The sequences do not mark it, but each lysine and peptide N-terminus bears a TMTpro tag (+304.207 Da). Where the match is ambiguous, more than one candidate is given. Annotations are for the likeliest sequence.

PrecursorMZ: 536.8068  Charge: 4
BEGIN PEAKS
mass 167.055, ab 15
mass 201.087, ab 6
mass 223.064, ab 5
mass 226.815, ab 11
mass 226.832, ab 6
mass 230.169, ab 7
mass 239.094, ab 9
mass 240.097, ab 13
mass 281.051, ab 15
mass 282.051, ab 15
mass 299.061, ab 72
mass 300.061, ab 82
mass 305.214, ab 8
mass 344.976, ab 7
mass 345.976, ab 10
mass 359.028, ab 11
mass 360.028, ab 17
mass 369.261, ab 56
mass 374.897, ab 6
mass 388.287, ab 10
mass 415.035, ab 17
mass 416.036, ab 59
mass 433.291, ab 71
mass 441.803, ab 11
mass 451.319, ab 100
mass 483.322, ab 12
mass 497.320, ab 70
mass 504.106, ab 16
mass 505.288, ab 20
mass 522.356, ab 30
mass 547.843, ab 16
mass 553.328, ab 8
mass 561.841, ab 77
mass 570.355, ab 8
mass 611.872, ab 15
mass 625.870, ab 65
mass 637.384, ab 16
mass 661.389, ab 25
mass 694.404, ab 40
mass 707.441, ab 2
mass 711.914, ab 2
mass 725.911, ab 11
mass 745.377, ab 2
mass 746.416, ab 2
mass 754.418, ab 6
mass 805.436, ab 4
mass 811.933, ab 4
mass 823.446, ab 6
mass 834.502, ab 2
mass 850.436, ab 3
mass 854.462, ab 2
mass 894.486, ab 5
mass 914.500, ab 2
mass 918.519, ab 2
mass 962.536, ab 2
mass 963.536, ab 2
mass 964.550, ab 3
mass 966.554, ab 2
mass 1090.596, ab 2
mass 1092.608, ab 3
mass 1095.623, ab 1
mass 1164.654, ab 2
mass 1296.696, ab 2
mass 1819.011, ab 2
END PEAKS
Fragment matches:
* 451.32 = y1+
* 522.36 = y2+
* 637.38 = y3+
* 694.40 = y4+
* 823.45 = y5+
* 894.49 = y6+
* 369.26 = b1++
* 433.29 = b2++
* 497.32 = b3++
* 561.84 = b4++
* 625.87 = b5++
* 661.39 = b6++
* 725.91 = b7++
* 754.42 = b8++
* 811.93 = b9++
* 805.44 = y5-H2O+
* 553.33 = b4-NH3++
* 201.09 = AE internal
* 305.21 = tag ion
Candidate peptides:
- KQQEQAEGN(deam)AK - secure, 99%
Error: -3.4 ppm; Cleavages seen: 10 of 10; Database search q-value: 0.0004; Taxon: Bdellovibrio bacteriovorus; Observed mass: 2143.198 Da; Residues whose order the peaks leave open: none

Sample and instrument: The protease used was trypsin. Instrument | Orbitrap Fusion Lumos.